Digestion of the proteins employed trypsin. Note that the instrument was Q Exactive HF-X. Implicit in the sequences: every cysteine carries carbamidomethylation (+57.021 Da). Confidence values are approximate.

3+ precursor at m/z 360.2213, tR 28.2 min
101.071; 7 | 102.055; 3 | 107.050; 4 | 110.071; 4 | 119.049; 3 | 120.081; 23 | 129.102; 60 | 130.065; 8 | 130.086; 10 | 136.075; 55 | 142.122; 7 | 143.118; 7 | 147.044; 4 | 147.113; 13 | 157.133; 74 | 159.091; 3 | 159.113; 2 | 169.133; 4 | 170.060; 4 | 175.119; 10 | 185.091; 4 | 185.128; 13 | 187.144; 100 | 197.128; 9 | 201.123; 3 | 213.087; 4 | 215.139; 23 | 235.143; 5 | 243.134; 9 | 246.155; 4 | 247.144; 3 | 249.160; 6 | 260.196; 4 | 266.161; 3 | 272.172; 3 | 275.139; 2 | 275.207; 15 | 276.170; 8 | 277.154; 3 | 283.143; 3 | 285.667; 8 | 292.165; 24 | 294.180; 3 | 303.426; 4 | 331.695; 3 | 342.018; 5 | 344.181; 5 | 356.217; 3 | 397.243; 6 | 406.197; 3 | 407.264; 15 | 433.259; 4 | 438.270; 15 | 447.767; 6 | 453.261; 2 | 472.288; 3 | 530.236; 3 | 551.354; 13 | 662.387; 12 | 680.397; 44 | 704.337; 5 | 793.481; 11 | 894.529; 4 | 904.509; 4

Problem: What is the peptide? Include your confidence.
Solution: ALTLEIYKK
Confidence: very high

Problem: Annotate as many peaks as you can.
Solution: {"102.055": "immonium E", "129.102": "y1-H2O", "130.086": "y1-NH3", "136.075": "immonium Y", "147.113": "y1", "157.133": "a2", "185.128": "b2", "187.144": "internal LT-CO", "197.128": "internal LT-H2O", "215.139": "internal LT", "243.134": "internal LE", "249.160": "internal IY-CO", "275.207": "y2", "277.154": "internal IY", "292.165": "internal YK", "331.695": "y5-H2O++", "344.181": "internal TLE", "356.217": "internal LEI", "397.243": "y6++", "406.197": "internal EIY", "438.270": "y3", "447.767": "y7++", "551.354": "y4", "662.387": "y5-H2O", "680.397": "y5", "793.481": "y6", "894.529": "y7"}

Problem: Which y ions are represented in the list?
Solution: y1, y2, y3, y4, y5, y6 and y7.